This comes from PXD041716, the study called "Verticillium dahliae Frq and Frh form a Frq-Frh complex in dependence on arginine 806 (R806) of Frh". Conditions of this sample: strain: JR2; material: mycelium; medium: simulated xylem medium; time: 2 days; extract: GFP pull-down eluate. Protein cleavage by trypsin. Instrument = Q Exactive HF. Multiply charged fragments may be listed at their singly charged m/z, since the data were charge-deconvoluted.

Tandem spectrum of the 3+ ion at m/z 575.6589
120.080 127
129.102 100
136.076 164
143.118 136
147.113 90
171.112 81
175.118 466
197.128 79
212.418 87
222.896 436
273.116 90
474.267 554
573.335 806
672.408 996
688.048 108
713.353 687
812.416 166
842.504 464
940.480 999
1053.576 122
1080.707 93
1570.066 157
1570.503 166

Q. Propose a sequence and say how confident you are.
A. IRAEGGEVAGIVVALDR, 99%

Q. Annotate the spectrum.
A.
* 940.480 = b10
* 672.408 = y6
* 573.335 = y5
* 713.353 = b7
* 474.267 = y4
* 175.118 = y1
* 842.504 = y8
* 812.416 = b8
* 143.118 = internal-VA-28
* 1053.576 = b11
* 273.116 = y2-17
* 171.112 = internal-VA

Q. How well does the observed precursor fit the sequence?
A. The calculated m/z is 575.6600, so the error is -1.9 ppm.